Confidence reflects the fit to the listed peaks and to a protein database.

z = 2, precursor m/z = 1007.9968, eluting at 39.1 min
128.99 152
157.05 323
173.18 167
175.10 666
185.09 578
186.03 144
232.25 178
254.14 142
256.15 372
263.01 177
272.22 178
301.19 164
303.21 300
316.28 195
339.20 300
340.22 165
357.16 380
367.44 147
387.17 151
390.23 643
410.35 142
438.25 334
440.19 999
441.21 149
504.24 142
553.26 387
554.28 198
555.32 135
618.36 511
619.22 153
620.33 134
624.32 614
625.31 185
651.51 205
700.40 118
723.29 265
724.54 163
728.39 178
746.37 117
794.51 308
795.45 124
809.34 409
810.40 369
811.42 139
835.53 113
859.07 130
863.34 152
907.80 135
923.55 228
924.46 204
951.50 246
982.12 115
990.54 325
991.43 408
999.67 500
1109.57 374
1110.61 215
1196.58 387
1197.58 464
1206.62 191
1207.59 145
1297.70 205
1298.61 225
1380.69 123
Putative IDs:
* ALATVDM[Oxidation]TSGEEAVAIHQR (very high)
Chemical formula: C83H139N25O31S | Monoisotopic mass: 2013.9790 Da | Backbone bonds with an ion: 13 of 18 | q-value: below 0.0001 | From protein: Chorismate synthase (aroC, A0QWQ9) | Protein's organism: Mycolicibacterium smegmatis | Residues whose order the peaks leave open: A1-L2, V5-M7, G10-E11, A13-V14
Fragment matches: 175.10: y1, 303.21: y2, 440.19: y3, 553.26: y4, 624.32: y5, 794.51: y7, 923.55: y8, 1109.57: y10, 1196.58: y11, 1297.70: y12, 185.09: b2, 256.15: b3, 357.16: b4, 339.20: b4-H2O, 438.25: b5-H2O, 700.40: b7-H2O, 157.05: a2 or y1-H2O, 723.29: y6 or y13++, 441.21: y3 13C, 625.31: y5 13C, 795.45: y7 13C, 1110.61: y10 13C

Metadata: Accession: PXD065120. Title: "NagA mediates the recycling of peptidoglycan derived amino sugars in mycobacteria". The sample was obtained from Mycolicibacterium smegmatis. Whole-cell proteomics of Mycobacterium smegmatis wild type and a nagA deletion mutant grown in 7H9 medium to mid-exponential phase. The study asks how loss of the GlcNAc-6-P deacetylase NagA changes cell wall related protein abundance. Sample conditions: material: whole cells; medium: Middlebrook 7H9; time: mid-exponential phase (OD600 0.8); genotype: nagA deletion mutant. Protein cleavage by trypsin. The data come from Orbitrap Fusion. Fragment m/z values are accurate only to about 0.5.